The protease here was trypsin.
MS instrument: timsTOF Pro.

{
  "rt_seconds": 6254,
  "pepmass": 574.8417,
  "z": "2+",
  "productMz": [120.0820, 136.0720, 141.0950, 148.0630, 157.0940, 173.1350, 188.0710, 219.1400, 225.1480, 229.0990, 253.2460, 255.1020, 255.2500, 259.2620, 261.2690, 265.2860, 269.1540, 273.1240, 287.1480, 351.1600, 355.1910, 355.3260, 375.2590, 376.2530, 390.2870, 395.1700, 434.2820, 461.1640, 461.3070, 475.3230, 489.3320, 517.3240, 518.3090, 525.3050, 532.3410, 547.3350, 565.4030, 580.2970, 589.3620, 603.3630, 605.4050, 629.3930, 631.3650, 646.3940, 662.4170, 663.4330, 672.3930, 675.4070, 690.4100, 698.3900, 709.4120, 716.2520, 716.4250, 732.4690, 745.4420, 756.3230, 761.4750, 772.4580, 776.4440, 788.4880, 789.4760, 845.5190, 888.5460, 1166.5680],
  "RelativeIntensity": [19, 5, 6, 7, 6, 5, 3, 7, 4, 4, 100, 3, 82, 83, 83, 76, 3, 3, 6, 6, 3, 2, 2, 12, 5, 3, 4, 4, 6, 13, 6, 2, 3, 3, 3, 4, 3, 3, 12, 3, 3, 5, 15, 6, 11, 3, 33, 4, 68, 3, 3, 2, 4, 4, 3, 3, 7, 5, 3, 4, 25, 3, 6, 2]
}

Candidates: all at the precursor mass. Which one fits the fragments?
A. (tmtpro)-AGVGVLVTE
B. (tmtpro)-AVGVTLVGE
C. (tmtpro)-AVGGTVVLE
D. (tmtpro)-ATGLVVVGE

C, peptide (tmtpro)-AVGGTVVLE.

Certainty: confident, 99%
Annotated peaks:
148.0630: y1
376.2530: b1
475.3230: b2
532.3410: b3
589.3620: b4
662.4170: a5
672.3930: b5-H2O
690.4100: b5
789.4760: b6
888.5460: b7